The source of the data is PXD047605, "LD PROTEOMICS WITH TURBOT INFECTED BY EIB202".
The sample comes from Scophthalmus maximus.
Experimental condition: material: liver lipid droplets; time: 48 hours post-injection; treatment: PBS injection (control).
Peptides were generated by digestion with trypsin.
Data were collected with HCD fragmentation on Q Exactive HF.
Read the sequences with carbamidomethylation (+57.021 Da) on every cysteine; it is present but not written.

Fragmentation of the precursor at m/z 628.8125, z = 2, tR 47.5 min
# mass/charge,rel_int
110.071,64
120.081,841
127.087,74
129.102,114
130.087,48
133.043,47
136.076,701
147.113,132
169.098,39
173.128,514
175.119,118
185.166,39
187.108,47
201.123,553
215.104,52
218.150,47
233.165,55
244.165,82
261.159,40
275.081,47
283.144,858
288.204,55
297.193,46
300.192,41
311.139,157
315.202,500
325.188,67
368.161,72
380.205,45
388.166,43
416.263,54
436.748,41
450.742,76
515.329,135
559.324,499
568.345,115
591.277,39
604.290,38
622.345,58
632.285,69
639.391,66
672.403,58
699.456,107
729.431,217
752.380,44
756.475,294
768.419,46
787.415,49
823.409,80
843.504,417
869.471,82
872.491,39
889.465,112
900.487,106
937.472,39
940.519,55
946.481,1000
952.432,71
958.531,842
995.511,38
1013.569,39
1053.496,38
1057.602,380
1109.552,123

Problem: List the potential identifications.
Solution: FYGCGLPFPAK
Chance of being right: 99%

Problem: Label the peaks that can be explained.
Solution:
946.481	y9
283.144	a2
120.081	imm(F)
136.076	imm(Y)
201.123	y2-17
315.202	y3
559.324	y5
729.431	y7
311.139	b2
147.113	y1
1109.552	y10
129.102	y1-18
889.465	y8
368.161	b3
672.403	y6
130.087	y1-17
218.150	y2
133.043	imm(C(cam))
275.081	internal GCG
297.193	y3-18
388.166	internal GCGL
169.098	internal PA
Probable second peptide in the scan: SLVDSGALVQLR (2+, m/z 629.36): y1 175.119, y2 288.204, b3 300.192, y3 416.263, y4 515.329, y6 699.456, y7 756.475, y8 843.504, y9 958.531, y10 1057.602